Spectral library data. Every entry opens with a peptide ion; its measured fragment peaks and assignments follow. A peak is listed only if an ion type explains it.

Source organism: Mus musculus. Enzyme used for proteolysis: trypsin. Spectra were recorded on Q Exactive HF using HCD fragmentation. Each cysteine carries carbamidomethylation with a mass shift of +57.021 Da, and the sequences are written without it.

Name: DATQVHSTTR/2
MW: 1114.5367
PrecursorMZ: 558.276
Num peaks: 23
110.072 36 immonium H
157.109 11 y(1)-H2O
158.093 11 y(1)-NH3
159.077 51 a(2)
175.119 62 y(1)
187.072 38 b(2)
212.103 13 int(TQ-H2O)
225.098 7 int(HS)
230.114 27 int(TQ)
237.135 11 int(VH)
270.108 24 b(3)-H2O
276.167 9 y(2)
288.119 13 b(3)
377.215 9 y(3)
398.167 15 b(4)-H2O
416.178 9 b(4)
464.247 50 y(4)
583.296 10 y(5)-H2O
584.279 10 y(5)-NH3
601.307 100 y(5)
700.375 54 y(6)
828.432 23 y(7)
929.479 13 y(8)
Confidence: almost certain

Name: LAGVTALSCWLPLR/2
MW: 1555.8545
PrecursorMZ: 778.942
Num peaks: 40
129.103 49 int(GV-CO)
145.097 5 int(TA-CO)
155.082 5 int(TA-H2O)
157.097 4 int(GV)
157.134 39 a(2)
159.092 11 immonium W
173.092 8 int(TA)
175.119 35 y(1)
183.113 6 int(VT-H2O)
183.150 9 int(LP-CO)
185.129 54 b(2)
201.124 11 int(VT)
211.144 7 int(LP)
228.135 7 int(AGV)
240.134 12 int(GVT-H2O)
242.150 81 b(3)
258.145 12 int(GVT)
268.166 6 int(TAL-H2O)
286.176 5 int(TAL)
313.224 36 a(4)
329.182 9 int(AGVT)
341.218 8 b(4)
368.230 24 y(3)-NH3
385.256 79 y(3)
424.256 5 b(5)-H2O
434.150 7 int(SCW)
442.266 7 b(5)
481.313 4 y(4)-NH3
495.294 5 b(6)-H2O
498.341 19 y(4)
513.303 6 b(6)
684.421 18 y(5)
844.452 30 y(6)
931.484 93 y(7)
1044.567 58 y(8)
1115.604 49 y(9)
1172.626 7 b(11)
1198.635 5 y(10)-H2O
1216.652 100 y(10)
1372.743 16 y(12)
Confidence: highly likely